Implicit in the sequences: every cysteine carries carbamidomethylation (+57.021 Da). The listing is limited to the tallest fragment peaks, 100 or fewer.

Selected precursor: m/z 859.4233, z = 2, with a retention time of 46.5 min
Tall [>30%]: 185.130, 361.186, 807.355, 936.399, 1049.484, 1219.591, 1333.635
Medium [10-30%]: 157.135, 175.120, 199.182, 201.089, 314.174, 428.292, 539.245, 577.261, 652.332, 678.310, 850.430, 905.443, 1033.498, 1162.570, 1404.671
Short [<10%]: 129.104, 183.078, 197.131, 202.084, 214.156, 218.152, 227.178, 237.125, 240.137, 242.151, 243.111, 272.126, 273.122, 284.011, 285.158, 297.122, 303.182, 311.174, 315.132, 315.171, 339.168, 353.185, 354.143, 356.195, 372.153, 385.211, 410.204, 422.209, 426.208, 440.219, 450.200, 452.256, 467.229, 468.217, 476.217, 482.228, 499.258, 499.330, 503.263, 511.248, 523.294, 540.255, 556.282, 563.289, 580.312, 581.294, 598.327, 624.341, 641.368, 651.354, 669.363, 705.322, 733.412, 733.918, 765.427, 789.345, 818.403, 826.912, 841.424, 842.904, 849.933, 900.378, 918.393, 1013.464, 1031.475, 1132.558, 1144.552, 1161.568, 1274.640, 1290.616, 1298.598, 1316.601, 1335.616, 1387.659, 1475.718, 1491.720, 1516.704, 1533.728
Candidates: {"LAEANGLLEETTDGER": 0.99}
Calculated mass: 1716.8166 Da; Bonds covered: 13 of 15; From protein: Spermine oxidase (SMOX, Q9NWM0); Precursor neutral mass: 1716.832 Da; Residues the ladder does not order: L1-A2, G14-E15
Marked peaks: a2 at 157.135 | y1 at 175.120 | int. AE-H2O at 183.078 | b2 at 185.130 | int. LL-CO at 199.182 | int. AE at 201.089 | int. LL at 227.178 | int. ANG at 243.111 | int. AEA at 272.126 | int. NGL at 285.158 | int. EAN-H2O at 297.122 | b3 at 314.174 | int. EAN at 315.132 | int. ANGL at 356.195 | y3 at 361.186 | int. EANG at 372.153 | b4 at 385.211 | y4 at 476.217 | b5-NH3 at 482.228 | b5 at 499.258 | b6-NH3 at 539.245 | b6 at 556.282 | y5 at 577.261 | a7 at 641.368 | b7-H2O at 651.354 | b7-NH3 at 652.332 | b7 at 669.363 | y6 at 678.310 | b8-NH3 at 765.427 | y7-H2O at 789.345 | y7 at 807.355 | y8-H2O at 918.393 | y8 at 936.399 | y9-H2O at 1031.475 | y9 at 1049.484 | y10-H2O at 1144.552 | y10 at 1162.570 | y11 at 1219.591 | y12-NH3 at 1316.601 | y12 at 1333.635 | y13 at 1404.671 | y14 at 1533.728

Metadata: Sample species: Homo sapiens. Fragmentation mode: HCD.